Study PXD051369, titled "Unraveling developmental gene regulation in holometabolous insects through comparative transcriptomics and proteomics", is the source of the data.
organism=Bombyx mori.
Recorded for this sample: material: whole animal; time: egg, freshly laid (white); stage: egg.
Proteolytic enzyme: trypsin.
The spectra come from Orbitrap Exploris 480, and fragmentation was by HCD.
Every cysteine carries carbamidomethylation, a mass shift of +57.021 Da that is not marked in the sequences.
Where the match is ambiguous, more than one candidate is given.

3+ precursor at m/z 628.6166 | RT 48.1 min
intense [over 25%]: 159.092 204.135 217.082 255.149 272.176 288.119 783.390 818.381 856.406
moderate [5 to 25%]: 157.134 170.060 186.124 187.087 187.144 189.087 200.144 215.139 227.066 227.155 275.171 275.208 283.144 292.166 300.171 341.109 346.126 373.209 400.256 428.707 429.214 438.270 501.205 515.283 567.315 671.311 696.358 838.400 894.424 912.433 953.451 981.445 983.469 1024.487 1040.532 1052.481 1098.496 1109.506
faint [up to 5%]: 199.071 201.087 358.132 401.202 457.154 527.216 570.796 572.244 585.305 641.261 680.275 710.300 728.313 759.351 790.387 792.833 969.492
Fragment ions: 275.21: y(2); 438.27: y(3); 567.32: y(4); 696.36: y(5); 783.39: y(6); 912.43: y(7); 983.47: y(8); 1098.50: y(9); 728.31: y(12)++; 792.83: y(13)++; 300.17: b(2); 429.21: b(3); 894.42: y(7)-H2O; 641.26: b(5)-NH3; 272.18: a(2); 288.12: int. AES; 346.13: int. ESE; 159.09: Imm-W
Top hit: WLEDNQDAESEEYKK (99%)
Molecular formula: C81H118N20O32
Matched intensity: 36%
Backbone bonds with an ion: 10 of 14
Neutral mass: 1882.828 Da
Residues whose order the peaks leave open: W1-L2, D4-Q6